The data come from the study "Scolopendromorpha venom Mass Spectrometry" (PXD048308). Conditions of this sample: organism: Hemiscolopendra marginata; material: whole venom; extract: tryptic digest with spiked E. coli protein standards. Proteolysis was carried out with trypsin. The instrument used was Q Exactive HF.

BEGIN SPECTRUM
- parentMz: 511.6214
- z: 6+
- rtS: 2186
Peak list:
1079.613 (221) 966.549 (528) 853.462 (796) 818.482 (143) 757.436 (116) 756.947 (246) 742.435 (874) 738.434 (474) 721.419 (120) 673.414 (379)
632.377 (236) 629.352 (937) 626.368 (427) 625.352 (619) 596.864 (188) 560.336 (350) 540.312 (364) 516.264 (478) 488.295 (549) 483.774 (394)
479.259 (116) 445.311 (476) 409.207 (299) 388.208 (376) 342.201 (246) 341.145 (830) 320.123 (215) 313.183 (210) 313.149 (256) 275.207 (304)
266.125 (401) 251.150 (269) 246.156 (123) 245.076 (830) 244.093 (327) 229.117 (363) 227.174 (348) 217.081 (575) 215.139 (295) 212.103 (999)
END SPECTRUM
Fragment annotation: y2 +KK = 275.207; y4 +GL = 445.311; y5 +D = 560.336; y13++ = 756.947; b2 +LH = 251.150; b3 +H = 388.208; b4 +Q = 516.264; b5 +L = 629.352; b6 +I = 742.435; int. PNE = 341.145; int. IEV = 342.201
Sequence: LHHQLIPNEIEVEPRFPKDVLDGLKK
Conf.: probable
Calculated monoisotopic mass: 3063.6869 Da; Matched intensity: 33%; Protein: Scol-GGT (A0A646QGC8); Location: 506-531; Neutral mass: 3063.685 Da